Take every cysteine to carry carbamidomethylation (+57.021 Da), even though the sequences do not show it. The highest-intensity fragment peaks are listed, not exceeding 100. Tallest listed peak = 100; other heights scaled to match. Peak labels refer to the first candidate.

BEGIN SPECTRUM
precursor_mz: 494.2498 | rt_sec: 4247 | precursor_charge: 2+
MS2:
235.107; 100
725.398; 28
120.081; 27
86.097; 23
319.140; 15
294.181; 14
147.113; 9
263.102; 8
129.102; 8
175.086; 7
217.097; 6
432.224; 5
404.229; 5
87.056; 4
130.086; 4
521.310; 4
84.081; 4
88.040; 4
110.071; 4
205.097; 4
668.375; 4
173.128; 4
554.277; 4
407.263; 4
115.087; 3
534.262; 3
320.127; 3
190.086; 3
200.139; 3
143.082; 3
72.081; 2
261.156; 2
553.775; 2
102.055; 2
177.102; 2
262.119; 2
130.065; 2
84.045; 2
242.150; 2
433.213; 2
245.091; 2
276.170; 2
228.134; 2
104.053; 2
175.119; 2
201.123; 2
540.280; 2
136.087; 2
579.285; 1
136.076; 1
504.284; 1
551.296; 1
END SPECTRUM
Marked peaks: 147.113 = y1 +K; 294.181 = y2 +F; 407.263 = y3 +I; 521.310 = y4 +N; 261.156 = y4(2+); 668.375 = y5 +F; 725.398 = y6 +G; 263.102 = b2 +DF; 320.127 = b3 +G; 129.102 = y1-H2O; 130.086 = y1-NH3; 276.170 = y2-H2O; 504.284 = y4-NH3; 245.091 = b2-H2O; 88.040 = a1; 235.107 = a2; 177.102 = FG-CO internal; 200.139 = NI-CO internal; 205.097 = FG internal; 228.134 = NI internal; 262.119 = FN internal; 319.140 = GFN internal; 432.224 = GFNI internal; 84.081 = immonium K-NH3; 86.097 = immonium L/I; 87.056 = immonium N; 120.081 = immonium F
Top candidate: DFGFNIFK
Confidence: near certain, 99%
Not ruled out: none
PTMs: none
Calculated monoisotopic mass: 986.4862 Da
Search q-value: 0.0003
Protein: SAP domain-containing protein (PSYICH_LOCUS8639, A0A9P0GG65)
Location: 695-702
Taxon: Psylliodes chrysocephalus
Order not fixed by the main ion series: D1-F2

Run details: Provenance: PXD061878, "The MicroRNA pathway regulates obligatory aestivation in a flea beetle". In terms of species, the sample is from Psylliodes chrysocephalus. Conditions of this sample: material: whole body, adult females (pool of 4). Digestion: trypsin. Setup: Q Exactive, HCD.